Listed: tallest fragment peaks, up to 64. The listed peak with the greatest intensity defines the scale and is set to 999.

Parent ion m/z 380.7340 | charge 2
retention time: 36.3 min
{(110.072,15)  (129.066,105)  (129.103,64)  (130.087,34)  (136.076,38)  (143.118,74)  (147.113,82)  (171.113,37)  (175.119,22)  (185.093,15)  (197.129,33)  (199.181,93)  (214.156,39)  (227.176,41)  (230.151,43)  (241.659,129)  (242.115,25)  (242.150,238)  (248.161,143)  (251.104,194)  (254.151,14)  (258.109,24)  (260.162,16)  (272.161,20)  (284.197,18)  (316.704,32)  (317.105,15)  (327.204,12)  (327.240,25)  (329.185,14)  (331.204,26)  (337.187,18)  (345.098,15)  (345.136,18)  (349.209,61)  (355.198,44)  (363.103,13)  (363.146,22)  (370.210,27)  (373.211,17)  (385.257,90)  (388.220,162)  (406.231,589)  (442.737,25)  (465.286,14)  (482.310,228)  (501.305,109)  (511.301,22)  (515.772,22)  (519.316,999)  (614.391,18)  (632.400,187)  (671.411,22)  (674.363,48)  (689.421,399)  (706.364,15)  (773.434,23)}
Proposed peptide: AGILGTTK
Assignment confidence: very high
Modifications: none
Chemical formula: C33H61N9O11
Error: +5.8 ppm
Bonds covered: 7 of 7
Fragment assignments: {"y1 +K": 147.113, "y2 +T": 248.161, "y3 +T": 349.209, "y4 +G": 406.231, "y5 +L": 519.316, "y5^2+": 260.162, "y6 +I": 632.400, "y6^2+": 316.704, "y7 +G": 689.421, "b2 +AG": 129.066, "b3 +I": 242.150, "y1-H2O": 129.103, "y1-NH3": 130.087, "y2-H2O": 230.151, "y4-H2O": 388.220, "y5-H2O": 501.305, "y6-H2O": 614.391, "y7-H2O": 671.411, "a3": 214.156, "internal GI-CO": 143.118, "internal GI": 171.113, "internal IL-CO": 199.181, "internal IL": 227.176, "internal LGT-H2O": 254.151, "internal LGT": 272.161, "internal GIL": 284.197, "internal LGTT": 373.211}

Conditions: The sample was taken from Homo sapiens. The data were collected using HCD fragmentation.